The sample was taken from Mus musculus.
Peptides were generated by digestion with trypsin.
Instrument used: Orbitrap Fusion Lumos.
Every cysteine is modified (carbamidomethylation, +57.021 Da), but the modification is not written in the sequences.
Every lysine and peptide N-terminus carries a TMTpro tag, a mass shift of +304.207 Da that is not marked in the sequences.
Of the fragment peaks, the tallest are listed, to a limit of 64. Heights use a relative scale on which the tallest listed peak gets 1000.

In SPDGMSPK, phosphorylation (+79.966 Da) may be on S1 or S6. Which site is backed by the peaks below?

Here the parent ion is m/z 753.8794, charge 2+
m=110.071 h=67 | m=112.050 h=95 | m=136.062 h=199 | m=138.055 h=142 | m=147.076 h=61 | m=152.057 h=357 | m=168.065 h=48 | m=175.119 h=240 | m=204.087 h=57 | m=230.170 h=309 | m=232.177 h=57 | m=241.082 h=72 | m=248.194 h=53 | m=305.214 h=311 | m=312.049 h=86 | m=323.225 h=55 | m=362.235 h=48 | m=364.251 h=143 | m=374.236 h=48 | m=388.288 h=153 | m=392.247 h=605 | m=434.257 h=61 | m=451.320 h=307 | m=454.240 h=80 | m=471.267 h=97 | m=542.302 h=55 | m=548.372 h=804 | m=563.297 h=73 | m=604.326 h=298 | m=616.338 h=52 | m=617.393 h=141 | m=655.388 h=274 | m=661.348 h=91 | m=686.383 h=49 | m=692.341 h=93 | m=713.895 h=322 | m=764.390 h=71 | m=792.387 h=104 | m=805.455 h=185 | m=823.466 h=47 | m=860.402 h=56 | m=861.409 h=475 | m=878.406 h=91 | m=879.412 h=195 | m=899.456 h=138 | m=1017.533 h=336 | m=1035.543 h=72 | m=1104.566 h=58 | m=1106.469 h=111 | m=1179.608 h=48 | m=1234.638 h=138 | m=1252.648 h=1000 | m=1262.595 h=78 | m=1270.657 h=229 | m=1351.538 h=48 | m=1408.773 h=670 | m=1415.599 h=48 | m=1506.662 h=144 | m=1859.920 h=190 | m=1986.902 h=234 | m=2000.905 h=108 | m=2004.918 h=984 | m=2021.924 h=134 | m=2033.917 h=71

The peptide is SPDGMS[Phospho]PK; the site is S6. When tested against b1+ at 392.247, b3+ at 604.326 and b5+ at 792.387, the placement at S6 holds and the placement at S1 does not.

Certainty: confident, 99%
Fragment ions:
ion	m/z
y1+	451.320
y2+	548.372
b1+	392.247
b3+	604.326
b4+	661.348
b5+	792.387
y3-H3PO4+	617.393
y5-H3PO4+	805.455
y7-H3PO4+	1017.533
b6-H3PO4+	861.409
a1+	364.251
a5+	764.390
tag ion	305.214